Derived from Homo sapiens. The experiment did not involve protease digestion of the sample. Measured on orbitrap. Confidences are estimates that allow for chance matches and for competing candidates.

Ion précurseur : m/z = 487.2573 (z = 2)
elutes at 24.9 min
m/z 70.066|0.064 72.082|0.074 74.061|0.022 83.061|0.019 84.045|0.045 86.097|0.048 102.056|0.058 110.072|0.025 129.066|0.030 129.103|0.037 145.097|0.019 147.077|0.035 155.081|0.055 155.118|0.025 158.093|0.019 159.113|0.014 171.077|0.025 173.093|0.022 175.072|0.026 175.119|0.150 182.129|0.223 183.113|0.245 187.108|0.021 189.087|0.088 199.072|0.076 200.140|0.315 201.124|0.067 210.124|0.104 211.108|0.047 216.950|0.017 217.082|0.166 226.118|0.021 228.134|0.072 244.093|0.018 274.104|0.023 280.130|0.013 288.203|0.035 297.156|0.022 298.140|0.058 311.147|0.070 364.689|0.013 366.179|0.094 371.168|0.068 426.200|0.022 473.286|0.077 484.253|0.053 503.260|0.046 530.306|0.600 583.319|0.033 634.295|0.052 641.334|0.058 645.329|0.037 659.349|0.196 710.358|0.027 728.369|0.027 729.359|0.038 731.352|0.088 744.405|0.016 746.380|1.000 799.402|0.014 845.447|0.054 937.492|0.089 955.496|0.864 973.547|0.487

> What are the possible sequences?
QVSEGGQLR, probability 99%

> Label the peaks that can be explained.
immonium V: 72.082
immonium E-H2O: 84.045
immonium L/I: 86.097
immonium E: 102.056
y1-NH3: 158.093
internal VS-CO: 159.113
y1: 175.119
internal VS: 187.108
internal SE-CO: 189.087
internal SE-H2O: 199.072
a2: 200.140
b2-H2O: 210.124
b2-NH3: 211.108
internal SE: 217.082
b2: 228.134
internal EGG: 244.093
internal SEG: 274.104
y2: 288.203
b3-H2O: 297.156
b3-NH3: 298.140
y7-H2O 2+: 364.689
b4-H2O: 426.200
y4: 473.286
y5: 530.306
y6-H2O: 641.334
y6: 659.349
y7-H2O: 728.369
y7-NH3: 729.359
y7: 746.380
b8: 799.402
y8: 845.447

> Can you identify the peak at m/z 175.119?
You are looking at y1 at m/z 175.119, which corresponds to the last residue (R), charge 1+.

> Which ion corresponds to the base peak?
The ion y7 gives the peak at m/z 746.380; it corresponds to the last 7 residues (SEGGQLR), charge 1+.

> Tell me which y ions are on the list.
y1, y2, y4, y5, y6, y7 and y8.